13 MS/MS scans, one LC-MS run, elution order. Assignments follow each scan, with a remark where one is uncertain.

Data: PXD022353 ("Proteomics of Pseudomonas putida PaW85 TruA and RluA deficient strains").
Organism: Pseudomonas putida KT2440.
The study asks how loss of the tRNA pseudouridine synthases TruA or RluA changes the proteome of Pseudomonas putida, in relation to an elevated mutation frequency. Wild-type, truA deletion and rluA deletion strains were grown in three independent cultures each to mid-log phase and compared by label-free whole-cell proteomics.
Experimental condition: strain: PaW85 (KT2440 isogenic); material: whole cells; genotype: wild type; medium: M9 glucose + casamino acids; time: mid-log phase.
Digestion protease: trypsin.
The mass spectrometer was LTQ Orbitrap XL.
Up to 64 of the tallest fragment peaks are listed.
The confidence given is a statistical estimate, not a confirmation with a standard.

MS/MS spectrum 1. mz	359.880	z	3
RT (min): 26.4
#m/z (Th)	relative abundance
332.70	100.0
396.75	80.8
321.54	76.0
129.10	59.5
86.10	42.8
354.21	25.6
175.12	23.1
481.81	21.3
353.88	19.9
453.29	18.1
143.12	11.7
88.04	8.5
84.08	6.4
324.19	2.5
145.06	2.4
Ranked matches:
1. DGLKPVHRR: 95%
PTMs: none | Formula: C46H80N18O12 | Calculated mass: 1076.6203 Da | Cleavages seen: 5 of 8 | Organism: Pseudomonas putida
Ions assigned: {"imm K-NH3": 84.08, "imm L/I": 86.10, "a(1)": 88.04, "a(2)": 145.06, "y(1)": 175.12, "y(8)+++": 321.54, "y(5)-NH3++": 324.19, "y(5)++": 332.70, "parent-H2O+++": 353.88, "parent-NH3+++": 354.21, "y(6)++": 396.75, "y(7)++": 453.29, "y(8)++": 481.81}

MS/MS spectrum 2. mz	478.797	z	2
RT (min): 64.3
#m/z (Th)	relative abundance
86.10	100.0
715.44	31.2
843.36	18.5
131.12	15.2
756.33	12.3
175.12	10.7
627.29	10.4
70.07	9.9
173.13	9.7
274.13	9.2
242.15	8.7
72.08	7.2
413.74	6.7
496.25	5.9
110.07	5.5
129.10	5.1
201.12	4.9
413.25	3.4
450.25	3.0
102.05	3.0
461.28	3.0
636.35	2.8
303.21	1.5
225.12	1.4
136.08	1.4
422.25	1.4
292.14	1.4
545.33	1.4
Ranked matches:
1. LQGLLEKR: 85%
2. other: 15%
PTMs: none | Formula: C42H77N13O12 | Calculated mass: 955.5815 Da | Cleavages seen: 5 of 7 | Organism: Pseudomonas putida
Ions assigned: {"imm L/I": 86.10, "imm E": 102.05, "y(1)": 175.12, "b(2)-NH3": 225.12, "b(2)": 242.15, "y(2)": 303.21, "y(7)-NH3++": 413.74, "y(7)++": 422.25, "y(4)": 545.33, "y(6)": 715.44}
Likely co-fragmented peptide: ISEMASYR [z=2] - b(2) 201.12, y(4) 496.25, y(5) 627.29, y(6) 756.33, y(7) 843.36

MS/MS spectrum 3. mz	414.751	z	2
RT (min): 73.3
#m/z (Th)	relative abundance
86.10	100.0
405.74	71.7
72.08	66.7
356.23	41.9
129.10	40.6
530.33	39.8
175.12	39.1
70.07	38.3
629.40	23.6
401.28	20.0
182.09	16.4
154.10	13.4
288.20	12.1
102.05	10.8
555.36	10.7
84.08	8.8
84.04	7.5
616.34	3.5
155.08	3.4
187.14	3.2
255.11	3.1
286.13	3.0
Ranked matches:
1. QAVEIIR: 90%
PTMs: none | Formula: C36H65N11O11 | Calculated mass: 827.4865 Da | Cleavages seen: 5 of 6 | Organism: Pseudomonas putida
Ions assigned: {"imm V": 72.08, "imm E-H2O": 84.04, "imm L/I": 86.10, "imm E": 102.05, "y(1)": 175.12, "b(2)-H2O": 182.09, "y(2)": 288.20, "y(3)": 401.28, "parent-H2O++": 405.74, "y(4)": 530.33, "y(5)": 629.40}

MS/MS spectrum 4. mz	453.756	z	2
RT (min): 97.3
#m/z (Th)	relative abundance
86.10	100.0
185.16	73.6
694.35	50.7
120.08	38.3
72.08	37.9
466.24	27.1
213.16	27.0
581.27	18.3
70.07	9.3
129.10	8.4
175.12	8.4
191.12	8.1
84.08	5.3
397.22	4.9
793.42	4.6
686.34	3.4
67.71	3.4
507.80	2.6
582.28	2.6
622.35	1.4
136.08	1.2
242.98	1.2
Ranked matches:
1. LVIDGYAR: 95%
PTMs: none | Formula: C41H67N11O12 | Calculated mass: 905.4971 Da | Cleavages seen: 5 of 7 | Organism: Pseudomonas putida
Ions assigned: {"imm V": 72.08, "imm L/I": 86.10, "imm Y": 136.08, "y(1)": 175.12, "a(2)": 185.16, "b(2)": 213.16, "y(4)": 466.24, "y(5)": 581.27, "y(6)": 694.35, "y(7)": 793.42}

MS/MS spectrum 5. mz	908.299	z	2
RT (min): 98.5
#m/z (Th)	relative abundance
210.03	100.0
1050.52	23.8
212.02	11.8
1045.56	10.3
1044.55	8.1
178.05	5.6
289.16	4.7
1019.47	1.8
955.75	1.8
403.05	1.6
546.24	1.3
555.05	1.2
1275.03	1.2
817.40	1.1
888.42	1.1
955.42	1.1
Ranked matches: no reliable match

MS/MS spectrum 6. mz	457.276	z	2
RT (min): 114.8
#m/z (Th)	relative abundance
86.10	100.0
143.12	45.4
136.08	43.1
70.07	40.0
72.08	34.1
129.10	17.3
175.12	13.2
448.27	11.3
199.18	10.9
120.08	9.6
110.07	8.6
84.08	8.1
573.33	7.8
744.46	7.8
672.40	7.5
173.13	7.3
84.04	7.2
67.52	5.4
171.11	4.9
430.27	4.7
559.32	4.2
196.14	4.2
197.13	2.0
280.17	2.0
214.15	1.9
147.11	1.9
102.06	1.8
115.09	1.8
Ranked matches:
1. QLLELAAR: 60%
2. GIAIEALAR: 15%
3. other: 25%
More than one peptide fits the precursor and some of the fragments.
Ions assigned for the first candidate: {"imm E-H2O": 84.04, "imm L/I": 86.10, "imm E": 102.06, "y(1)": 175.12, "a(2)": 214.15, "y(4)": 430.27, "parent-H2O++": 448.27, "y(5)": 559.32, "y(6)": 672.40}

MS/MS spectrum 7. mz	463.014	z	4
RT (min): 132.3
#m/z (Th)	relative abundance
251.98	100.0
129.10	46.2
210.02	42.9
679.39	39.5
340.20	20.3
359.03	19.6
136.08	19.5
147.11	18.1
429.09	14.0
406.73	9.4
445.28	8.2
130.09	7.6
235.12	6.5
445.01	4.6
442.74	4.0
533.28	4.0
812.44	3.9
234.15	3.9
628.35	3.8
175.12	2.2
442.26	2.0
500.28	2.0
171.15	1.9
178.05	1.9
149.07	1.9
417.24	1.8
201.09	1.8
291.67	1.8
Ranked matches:
1. LAFLFFINAAQLLPDR: 30%
2. other: 70%
Ions assigned: {"y(1)": 175.12, "y(7)++": 406.73, "b(4)": 445.28, "y(4)": 500.28}

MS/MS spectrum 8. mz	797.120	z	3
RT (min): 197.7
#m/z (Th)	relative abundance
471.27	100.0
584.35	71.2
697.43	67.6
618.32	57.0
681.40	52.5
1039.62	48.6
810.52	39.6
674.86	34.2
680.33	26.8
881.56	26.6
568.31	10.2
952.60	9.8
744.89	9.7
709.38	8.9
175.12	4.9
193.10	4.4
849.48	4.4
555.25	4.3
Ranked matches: none found

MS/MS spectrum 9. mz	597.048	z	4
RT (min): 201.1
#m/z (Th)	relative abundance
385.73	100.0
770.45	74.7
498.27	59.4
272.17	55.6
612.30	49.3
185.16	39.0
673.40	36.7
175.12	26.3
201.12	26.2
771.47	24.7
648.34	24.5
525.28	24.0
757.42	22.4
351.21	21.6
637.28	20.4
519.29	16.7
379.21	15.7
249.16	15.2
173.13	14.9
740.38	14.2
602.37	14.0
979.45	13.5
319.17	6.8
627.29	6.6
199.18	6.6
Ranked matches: no confident match

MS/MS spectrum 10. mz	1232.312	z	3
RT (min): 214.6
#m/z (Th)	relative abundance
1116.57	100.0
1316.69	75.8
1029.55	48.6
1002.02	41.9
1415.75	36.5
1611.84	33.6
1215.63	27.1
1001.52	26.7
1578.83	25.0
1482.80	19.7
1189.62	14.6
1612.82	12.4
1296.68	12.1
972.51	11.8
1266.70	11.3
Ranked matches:
1. MVVRQPLELTESTEKFDIYVTVSGGGVSGQAGAIR: 60%
2. other: 40%
Ions assigned: {"y(11)": 972.51, "y(12)": 1029.55, "y(13)": 1116.57, "y(14)": 1215.63, "b(11)": 1296.68, "y(15)": 1316.69, "y(16)": 1415.75, "y(17)": 1578.83}

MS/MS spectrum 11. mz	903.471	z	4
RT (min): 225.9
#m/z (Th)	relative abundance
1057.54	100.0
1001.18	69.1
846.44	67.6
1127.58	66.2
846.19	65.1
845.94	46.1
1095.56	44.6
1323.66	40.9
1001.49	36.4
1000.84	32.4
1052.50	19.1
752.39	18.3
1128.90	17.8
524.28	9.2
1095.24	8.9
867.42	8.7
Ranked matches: no confident match

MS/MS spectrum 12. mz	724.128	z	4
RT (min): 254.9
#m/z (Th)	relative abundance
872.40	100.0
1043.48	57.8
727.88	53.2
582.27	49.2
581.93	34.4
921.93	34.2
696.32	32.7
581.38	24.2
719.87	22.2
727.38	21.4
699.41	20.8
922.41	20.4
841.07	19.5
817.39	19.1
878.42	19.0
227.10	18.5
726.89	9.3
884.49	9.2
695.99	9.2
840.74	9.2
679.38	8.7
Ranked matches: no confident match

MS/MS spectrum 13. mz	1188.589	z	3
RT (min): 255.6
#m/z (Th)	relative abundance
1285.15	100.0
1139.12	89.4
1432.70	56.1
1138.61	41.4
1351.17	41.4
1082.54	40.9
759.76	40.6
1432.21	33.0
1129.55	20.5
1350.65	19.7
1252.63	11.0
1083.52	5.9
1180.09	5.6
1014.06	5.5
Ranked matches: unidentified